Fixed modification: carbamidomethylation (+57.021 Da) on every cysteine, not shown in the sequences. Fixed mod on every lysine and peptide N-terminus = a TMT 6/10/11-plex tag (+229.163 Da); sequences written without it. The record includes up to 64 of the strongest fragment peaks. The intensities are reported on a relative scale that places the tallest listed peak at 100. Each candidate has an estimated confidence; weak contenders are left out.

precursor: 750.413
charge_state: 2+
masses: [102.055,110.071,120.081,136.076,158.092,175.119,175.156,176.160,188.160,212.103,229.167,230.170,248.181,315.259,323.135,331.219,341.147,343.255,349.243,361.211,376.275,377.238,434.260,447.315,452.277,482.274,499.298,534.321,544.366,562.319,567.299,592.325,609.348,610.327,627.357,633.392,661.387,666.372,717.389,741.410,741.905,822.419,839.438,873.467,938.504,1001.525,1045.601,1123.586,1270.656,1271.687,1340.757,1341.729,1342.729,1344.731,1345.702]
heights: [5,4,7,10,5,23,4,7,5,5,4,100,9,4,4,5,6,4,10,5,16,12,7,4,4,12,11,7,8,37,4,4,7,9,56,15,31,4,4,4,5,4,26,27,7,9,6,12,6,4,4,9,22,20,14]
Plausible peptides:
1. FGQVPDQPGGLR [secure, 99%]
Modifications: only the fixed ones
Formula: C64[13C]4H107N18[15N]O19
Share of listed intensity explained: 68%
Backbone bonds with an ion: 7 of 11
Peak labels: 120.081 immonium F | 158.092 y1-NH3 | 175.119 y1 | 212.103 int PGG | 230.170 intact tag | 341.147 int PDQ | 349.243 a1 | 377.238 b1 | 434.260 b2 | 482.274 y5-NH3 | 499.298 y5 | 534.321 a3 | 562.319 b3 | 610.327 y6-NH3 | 627.357 y6 | 633.392 a4 | 661.387 b4 | 741.410 precursor-H2O²⁺ | 741.905 precursor-NH3²⁺ | 839.438 y8 | 873.467 b6 | 938.504 y9 | 1001.525 b7 | 1123.586 y11

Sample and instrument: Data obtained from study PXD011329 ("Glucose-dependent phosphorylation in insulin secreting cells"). The sample was prepared from Rattus norvegicus. RIPA lysis, TCEP reduction, iodoacetamide alkylation, methanol/chloroform precipitation, trypsin/LysC digestion, TMT10plex labelling and pooling, TiO2 phosphopeptide enrichment; nano RP-LC MS/MS on an LTQ Orbitrap Elite with C18 PepMap columns. Experimental condition: strain: INS-1E; material: cell lysate; medium: Krebs-Ringer bicarbonate HEPES buffer; multiplexed conditions: high glucose 16.7 mM and low glucose 2.5 mM at 5, 30 and 60 min. The proteins had been digested by trypsin. Instrument | LTQ Orbitrap Elite.